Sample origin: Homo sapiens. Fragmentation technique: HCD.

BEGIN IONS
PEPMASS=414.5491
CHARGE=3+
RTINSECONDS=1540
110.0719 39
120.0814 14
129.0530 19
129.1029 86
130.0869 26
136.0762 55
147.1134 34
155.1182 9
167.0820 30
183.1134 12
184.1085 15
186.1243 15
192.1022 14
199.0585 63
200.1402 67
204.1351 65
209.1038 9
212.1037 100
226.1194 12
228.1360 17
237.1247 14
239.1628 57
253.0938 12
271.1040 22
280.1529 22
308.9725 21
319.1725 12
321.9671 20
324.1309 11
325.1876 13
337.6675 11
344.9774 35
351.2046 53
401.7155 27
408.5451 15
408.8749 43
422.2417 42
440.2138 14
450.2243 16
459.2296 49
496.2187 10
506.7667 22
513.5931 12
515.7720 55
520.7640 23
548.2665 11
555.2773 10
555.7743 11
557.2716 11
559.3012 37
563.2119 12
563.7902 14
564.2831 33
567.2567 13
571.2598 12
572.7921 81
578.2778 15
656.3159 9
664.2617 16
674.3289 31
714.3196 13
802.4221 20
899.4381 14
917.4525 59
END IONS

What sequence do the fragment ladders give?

For the precursor at m/z 414.5491 in charge state 3+, the neutral mass is 1240.625 Da.

y series, reading in from the C-terminus, initial value water plus a proton (19.018):
y1 147.1134: +128.0956 = K
y2 204.1351: +57.0217 = G
y3 351.2046: +147.0695 = F
y4 422.2417: +71.0371 = A
y5 559.3012: +137.0595 = H
y6 674.3289: +115.0277 = D
y7 802.4221: +128.0932 = K
y8 917.4525: +115.0304 = D
From the final y ion to the full peptide (MH+): 324.18 = a gap, not read here

Series: b; read from: N-terminus; start: a proton (1.007):
b2 212.1037: +211.0964 = a gap that could be N + P
b3 325.1876: +113.0839 = L/I
b4 440.2138: +115.0262 = D

These steps get as far as [211.0964 Da]LDKDHAFGK, leaving the gaps open. L is written for L/I.

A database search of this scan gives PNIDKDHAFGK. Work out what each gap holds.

- PN: calculated 211.096, observed 211.0964
Its calculated mass is 1240.620 Da, and the precursor gives 1240.625.

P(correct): 0.99
Explained peaks:
110.07,immonium H
120.08,immonium F
129.10,y1-H2O
130.09,y1-NH3
147.11,y1
184.11,a2
186.12,y2-H2O
200.14,int(NI-CO)
204.14,y2
209.10,int(HA)
212.10,b2
228.14,int(NI)
253.09,int(DH)
280.15,y5^2
324.13,int(DHA)
325.19,b3
337.67,y6^2
351.20,y3
401.72,y7^2
408.55,parent-H2O^3
408.87,parent-NH3^3
422.24,y4
440.21,b4
450.22,y8-H2O^2
459.23,y8^2
496.22,int(DKDH)
506.77,y9-H2O^2
515.77,y9^2
548.27,b10^2
559.30,y5
563.79,y10-H2O^2
564.28,y10-NH3^2
572.79,y10^2
656.32,y6-H2O
674.33,y6
802.42,y7
899.44,y8-H2O
917.45,y8